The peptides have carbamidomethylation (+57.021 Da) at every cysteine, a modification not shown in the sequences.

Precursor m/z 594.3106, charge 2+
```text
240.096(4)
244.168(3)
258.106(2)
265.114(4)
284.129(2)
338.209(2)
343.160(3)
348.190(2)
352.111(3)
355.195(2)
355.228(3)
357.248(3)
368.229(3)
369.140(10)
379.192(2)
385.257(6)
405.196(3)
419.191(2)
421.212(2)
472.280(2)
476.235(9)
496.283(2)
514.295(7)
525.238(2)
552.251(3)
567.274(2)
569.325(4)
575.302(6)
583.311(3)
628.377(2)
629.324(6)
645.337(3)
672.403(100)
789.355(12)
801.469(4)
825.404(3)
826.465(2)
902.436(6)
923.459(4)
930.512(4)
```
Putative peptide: EQELLVAEEK
Probability correct: 0.99
Next best: none in contention
Modified residues: none
Formula: C51H86N12O20
Precursor mass error: -1.3 ppm
Matched intensity: 17%
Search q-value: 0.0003
Fragment annotation:
| m/z | ion |
|---|---|
| 240.096 | b2-H2O |
| 258.106 | b2 |
| 369.140 | b3-H2O |
| 405.196 | y3 |
| 476.235 | y4 |
| 575.302 | y5 |
| 801.469 | y7 |
| 930.512 | y8 |
Further peaks fit a co-eluting peptide: EGPLCDEPIR [z=2] - y3 385.257, y4 514.295, y5 629.324, y6 789.355, y7 902.436

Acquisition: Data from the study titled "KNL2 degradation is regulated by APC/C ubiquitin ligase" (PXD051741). Origin (species): Arabidopsis thaliana. GS-tagged KNL2 was affinity-purified on IgG magnetic beads from PSB-D cell extracts, separated by SDS-PAGE, and the gel lanes were sliced and digested in-gel with trypsin. Peptides were run on a C18 nanoLC coupled to a maXis plus UHR-QTOF with DDA and CID. Recorded for this sample: extract: IgG bead affinity purification, in-gel tryptic digest. The protease used was trypsin. Source instrument: maXis.